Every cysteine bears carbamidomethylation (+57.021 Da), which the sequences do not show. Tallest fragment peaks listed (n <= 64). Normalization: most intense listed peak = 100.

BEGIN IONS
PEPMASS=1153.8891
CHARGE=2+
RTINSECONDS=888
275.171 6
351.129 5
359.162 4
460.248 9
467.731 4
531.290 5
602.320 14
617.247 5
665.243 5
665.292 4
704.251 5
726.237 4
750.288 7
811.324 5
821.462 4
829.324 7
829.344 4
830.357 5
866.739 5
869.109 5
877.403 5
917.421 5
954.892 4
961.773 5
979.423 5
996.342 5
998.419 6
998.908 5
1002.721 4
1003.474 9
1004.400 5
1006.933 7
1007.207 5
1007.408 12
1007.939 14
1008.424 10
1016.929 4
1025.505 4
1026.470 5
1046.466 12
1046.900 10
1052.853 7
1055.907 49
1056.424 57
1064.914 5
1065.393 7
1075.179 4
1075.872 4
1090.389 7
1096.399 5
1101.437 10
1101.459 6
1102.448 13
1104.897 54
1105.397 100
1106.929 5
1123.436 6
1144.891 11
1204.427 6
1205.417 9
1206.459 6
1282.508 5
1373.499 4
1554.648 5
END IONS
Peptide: SDREET[Phospho]ES[Phospho]S[Phospho]EGEEAAAGGGAK, probability 90% or S[Phospho]DREETES[Phospho]S[Phospho]EGEEAAAGGGAK, probability 5%
Modified residues: phosphorylation on T6, phosphorylation on S8 and phosphorylation on S9
Elemental formula: C79H130N25O49P3
Monoisotopic mass: 2305.7662 Da
Precursor error: -1.1 ppm
Share of listed intensity explained: 35%
Bonds covered: 8 of 20
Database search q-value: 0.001
Organism: Homo sapiens
Measured neutral mass: 2305.764 Da
Residues whose order the peaks leave open: S1-D2, T6-S9, G11-E13, A16-G18, G19-K21
Ion assignments for the first candidate: 1105.40 -> p-H3PO4++ isotope, 1104.90 -> p-H3PO4++, 602.32 -> y8, 1046.47 -> y12, 460.25 -> y6, 1052.85 -> y19++, 829.32 -> b7-H3PO4, 275.17 -> y3, 617.25 -> b5, 917.42 -> y11, 359.16 -> b3

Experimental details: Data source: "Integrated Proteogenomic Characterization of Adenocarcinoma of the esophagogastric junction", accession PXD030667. The sample is from Homo sapiens. Enzyme used for proteolysis: trypsin. Acquisition was done on autoflex.